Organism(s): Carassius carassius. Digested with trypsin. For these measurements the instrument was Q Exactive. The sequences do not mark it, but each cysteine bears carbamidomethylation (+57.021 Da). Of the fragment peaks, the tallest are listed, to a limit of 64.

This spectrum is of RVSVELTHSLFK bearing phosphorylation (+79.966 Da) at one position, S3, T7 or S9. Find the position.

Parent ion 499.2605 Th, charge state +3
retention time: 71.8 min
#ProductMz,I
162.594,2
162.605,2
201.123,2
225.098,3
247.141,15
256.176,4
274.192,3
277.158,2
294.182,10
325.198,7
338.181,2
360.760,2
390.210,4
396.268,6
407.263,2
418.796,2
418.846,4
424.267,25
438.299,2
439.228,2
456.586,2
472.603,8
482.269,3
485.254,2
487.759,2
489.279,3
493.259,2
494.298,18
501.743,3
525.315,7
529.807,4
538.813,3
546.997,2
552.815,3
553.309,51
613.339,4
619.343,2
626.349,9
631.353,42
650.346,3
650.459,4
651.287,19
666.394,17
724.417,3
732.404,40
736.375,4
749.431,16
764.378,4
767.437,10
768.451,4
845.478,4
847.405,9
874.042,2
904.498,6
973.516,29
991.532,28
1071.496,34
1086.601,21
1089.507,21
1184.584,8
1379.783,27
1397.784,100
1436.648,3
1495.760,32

The assignment to S3 agrees with b_5 at 651.287, y_6 at 732.404 and b_6 at 764.378, while the assignment to T7 does not. The ions y_5 at 631.353, b_5 at 651.287 and y_6 at 732.404 fit S3 and not S9. Modified at S3: RVS[+79.9663]VELTHSLFK.

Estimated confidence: firm
Interpreted peaks: 201.123 [int SL], 225.098 [int HS], 256.176 [b_2], 277.158 [y_2-NH3], 294.182 [y_2], 325.198 [b_3-H3PO4], 338.181 [int HSL], 407.263 [y_3], 424.267 [b_4-H3PO4], 439.228 [int LTHS], 485.254 [int HSLF], 487.759 [y_8++], 493.259 [prec-H2O+++], 494.298 [y_4], 501.743 [b_8++], 552.815 [b_10-H3PO4++], 553.309 [b_5-H3PO4], 613.339 [y_5-H2O], 626.349 [b_11-H3PO4++], 631.353 [y_5], 651.287 [b_5], 666.394 [b_6-H3PO4], 732.404 [y_6], 736.375 [a_6], 764.378 [b_6], 767.437 [b_7-H3PO4], 845.478 [y_7], 847.405 [b_7-H2O], 904.498 [b_8-H3PO4], 991.532 [b_9-H3PO4], 1071.496 [b_9-H2O], 1089.507 [b_9], 1184.584 [b_10-H2O], 1495.760 [prec]